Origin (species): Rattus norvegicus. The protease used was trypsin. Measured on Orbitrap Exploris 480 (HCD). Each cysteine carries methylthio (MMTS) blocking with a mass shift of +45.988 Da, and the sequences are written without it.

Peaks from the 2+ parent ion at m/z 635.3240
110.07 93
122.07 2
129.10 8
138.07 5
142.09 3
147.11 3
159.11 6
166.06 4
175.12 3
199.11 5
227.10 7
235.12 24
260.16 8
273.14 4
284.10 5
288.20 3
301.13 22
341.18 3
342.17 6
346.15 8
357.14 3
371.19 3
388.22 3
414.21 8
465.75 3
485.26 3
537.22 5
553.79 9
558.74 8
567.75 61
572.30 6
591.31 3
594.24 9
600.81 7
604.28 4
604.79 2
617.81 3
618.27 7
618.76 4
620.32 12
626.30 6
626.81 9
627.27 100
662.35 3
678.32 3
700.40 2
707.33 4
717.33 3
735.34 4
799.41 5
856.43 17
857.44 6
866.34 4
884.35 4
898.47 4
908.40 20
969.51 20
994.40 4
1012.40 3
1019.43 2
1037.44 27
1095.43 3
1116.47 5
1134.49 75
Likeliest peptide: YHLGHASSELR (99%)
Molecular formula: C55H84N18O17 | Monoisotopic mass: 1268.6262 Da | Share of listed intensity explained: 28% | Bond coverage: 8 of 10 | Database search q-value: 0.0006 | Observed mass: 1268.633 Da
Interpreted peaks: 175.12 is y1+, 288.20 is y2+, 591.31 is y5+, 662.35 is y6+, 799.41 is y7+, 856.43 is y8+, 969.51 is y9+, 485.26 is y9++, 553.79 is y10++, 301.13 is b2+, 414.21 is b3+, 273.14 is a2+, 626.81 is prec-NH3++, 110.07 is Imm-H